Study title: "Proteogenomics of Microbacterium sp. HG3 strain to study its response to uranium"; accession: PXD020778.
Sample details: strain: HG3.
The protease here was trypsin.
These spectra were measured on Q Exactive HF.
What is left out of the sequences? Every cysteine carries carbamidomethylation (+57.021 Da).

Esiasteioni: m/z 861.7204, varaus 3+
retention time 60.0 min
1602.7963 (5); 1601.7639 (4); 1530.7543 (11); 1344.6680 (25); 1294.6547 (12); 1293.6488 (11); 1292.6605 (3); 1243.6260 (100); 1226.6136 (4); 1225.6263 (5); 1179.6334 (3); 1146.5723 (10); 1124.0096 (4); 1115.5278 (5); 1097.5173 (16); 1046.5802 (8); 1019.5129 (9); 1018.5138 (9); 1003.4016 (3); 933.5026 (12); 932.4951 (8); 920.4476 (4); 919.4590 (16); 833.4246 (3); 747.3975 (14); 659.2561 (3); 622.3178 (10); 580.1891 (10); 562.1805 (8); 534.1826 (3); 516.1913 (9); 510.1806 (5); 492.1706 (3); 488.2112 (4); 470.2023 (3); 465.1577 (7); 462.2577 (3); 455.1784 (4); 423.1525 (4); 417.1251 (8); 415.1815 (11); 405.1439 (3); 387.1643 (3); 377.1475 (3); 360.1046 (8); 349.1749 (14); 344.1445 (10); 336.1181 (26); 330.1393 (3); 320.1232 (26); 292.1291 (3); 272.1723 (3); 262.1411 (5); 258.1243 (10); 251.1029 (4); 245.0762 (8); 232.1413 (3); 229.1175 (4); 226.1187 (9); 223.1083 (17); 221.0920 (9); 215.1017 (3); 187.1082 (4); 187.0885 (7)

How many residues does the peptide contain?
Residue count: 24.

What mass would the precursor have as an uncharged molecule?
In daltons, 2582.139, from (m/z − 1.00728) × 3.

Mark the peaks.
1243.6260  y(12)
336.1181  int. YGD
320.1232  b(3)-H2O
1344.6680  y(13)
223.1083  int. SY-CO
919.4590  y(8)
349.1749  y(3)
747.3975  y(6)
1530.7543  y(14)
415.1815  int. DVEA
344.1445  int. EDV
258.1243  int. AW
1146.5723  y(11)
622.3178  y(12) 2+
221.0920  int. YG
1019.5129  y(9) 13C
1018.5138  y(9)
226.1187  int. PGA
360.1046  int. DED
245.0762  int. DE
417.1251  int. GDED
465.1577  int. YGDE
262.1411  y(2)
510.1806  b(5)
1225.6263  y(12)-H2O
488.2112  int. EAWT
1226.6136  y(12)-NH3
187.1082  int. DV-CO
1601.7639  y(15)
229.1175  int. VE
423.1525  int. SYGD
251.1029  int. SY
462.2577  y(4)
377.1475  b(4)-H2O
387.1643  int. EAW
492.1706  b(5)-H2O
215.1017  int. DV

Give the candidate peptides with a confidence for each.
SSYGDEDVEAWTPGAVGDREISDK (prob. 98%)